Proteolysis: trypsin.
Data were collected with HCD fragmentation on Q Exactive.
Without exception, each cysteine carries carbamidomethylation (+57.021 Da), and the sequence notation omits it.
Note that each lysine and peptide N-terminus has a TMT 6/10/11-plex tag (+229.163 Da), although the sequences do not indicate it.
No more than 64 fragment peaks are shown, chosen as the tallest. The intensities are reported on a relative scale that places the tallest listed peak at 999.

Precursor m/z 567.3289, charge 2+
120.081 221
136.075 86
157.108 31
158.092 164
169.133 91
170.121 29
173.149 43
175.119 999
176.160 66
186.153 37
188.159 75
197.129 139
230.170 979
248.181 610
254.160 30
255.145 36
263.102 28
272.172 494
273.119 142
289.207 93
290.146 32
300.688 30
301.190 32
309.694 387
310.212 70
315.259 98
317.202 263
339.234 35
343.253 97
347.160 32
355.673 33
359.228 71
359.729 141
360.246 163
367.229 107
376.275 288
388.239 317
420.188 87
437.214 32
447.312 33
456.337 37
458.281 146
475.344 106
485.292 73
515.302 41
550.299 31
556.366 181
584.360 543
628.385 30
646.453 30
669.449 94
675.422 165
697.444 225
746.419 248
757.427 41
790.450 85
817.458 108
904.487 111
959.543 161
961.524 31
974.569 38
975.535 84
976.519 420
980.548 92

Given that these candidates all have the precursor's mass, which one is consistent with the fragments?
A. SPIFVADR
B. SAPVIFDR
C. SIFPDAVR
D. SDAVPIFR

Best fit: B
Looking at matched b and y ions, we get 5 for A, 12 for B, 4 for C and 4 for D.

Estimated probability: 99%
Peak assignments:
y1	175.119
whole tag	230.170
b4	584.360
b2	388.239
b1	317.202
y6	746.419
b5	697.444
imm F	120.081
a4	556.366
y1-17	158.092
a2	360.246
b7	959.543
y2-17	273.119
y7	817.458
a5	669.449
a1	289.207
y3-17	420.188
b3	485.292
int. PVI	310.212
y3	437.214
y2	290.146
y1-18	157.108
y4	550.299